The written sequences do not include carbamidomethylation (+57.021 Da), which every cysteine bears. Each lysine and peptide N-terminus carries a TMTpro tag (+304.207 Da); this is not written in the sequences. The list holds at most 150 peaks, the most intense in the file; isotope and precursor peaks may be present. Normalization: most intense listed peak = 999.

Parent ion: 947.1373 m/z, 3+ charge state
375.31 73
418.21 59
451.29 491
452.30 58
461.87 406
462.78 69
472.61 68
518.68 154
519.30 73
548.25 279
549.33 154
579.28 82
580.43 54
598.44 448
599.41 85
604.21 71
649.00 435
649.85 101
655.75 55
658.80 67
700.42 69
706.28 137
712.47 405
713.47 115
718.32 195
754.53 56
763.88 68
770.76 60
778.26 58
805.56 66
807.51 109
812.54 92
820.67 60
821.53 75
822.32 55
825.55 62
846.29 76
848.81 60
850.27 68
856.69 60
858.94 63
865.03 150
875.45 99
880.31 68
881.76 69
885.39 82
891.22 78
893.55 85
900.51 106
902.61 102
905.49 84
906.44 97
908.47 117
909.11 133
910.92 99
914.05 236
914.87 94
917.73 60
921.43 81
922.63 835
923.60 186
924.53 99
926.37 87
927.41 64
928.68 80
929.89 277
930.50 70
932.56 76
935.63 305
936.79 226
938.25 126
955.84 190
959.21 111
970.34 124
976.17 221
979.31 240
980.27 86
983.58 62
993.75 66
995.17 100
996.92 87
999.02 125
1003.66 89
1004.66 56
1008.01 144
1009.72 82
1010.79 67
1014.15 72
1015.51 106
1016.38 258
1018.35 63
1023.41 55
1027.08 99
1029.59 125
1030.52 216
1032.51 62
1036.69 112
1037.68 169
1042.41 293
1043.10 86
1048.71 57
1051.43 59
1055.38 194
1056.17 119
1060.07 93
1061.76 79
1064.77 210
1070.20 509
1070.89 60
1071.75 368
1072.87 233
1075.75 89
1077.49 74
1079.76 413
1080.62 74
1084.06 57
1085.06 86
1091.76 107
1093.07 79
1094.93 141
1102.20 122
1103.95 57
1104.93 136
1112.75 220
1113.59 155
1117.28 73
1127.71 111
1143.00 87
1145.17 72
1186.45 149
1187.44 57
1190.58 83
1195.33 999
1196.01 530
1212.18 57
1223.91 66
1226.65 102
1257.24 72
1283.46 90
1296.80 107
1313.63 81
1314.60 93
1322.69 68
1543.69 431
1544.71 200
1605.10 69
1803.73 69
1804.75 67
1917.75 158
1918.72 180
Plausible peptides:
#1 LWNSFCNSDDPYNPLNFK - 0.99
Modifications: only the fixed ones
Formula: C117[13C]14H189N27[15N]4O37S
Bond coverage: 12 of 17
Source protein: Protein phosphatase 1 regulatory subunit 15B (PPP1R15B, Q5SWA1)
Organism: Homo sapiens
Peaks accounted for: 418.21 (b1), 451.29 (y1), 452.30 (y1 M+1), 461.87 (y5++), 598.44 (y2), 599.41 (y2 M+1), 649.00 (y8++), 700.42 (b3-H2O), 712.47 (y3), 713.47 (y3 M+1), 718.32 (b3), 805.56 (b4), 807.51 (y11++ or y4-H2O), 825.55 (y4), 893.55 (b12-H2O++), 902.61 (b12++), 922.63 (y5), 923.60 (y5 M+1), 935.63 (y13-H2O++ or b5-NH3), 999.02 (b14-H2O++), 1008.01 (b14++), 1036.69 (y6), 1061.76 (y15++), 1064.77 (b15++), 1112.75 (b16-H2O++ or b6), 1195.33 (b17++), 1226.65 (b7), 1296.80 (y8), 1313.63 (b8), 1543.69 (b10), 1544.71 (b10 M+1), 1803.73 (b12), 1804.75 (b12 M+1)

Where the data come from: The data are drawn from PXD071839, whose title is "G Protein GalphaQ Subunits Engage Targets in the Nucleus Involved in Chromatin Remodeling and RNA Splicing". Species sampled: Homo sapiens. Sample conditions: strain: HEK293A; material: cells; extract: streptavidin pulldown of biotinylated proteins; multiplexed conditions: Galphaq(Q209L)-TurboID, Galphaq(wild type)-TurboID, TurboID-CaaX control. Protein digestion was performed with trypsin. Instrument: Orbitrap Fusion (fragmentation by CID). Low-resolution MS/MS; allow 0.5 m/z on fragment masses.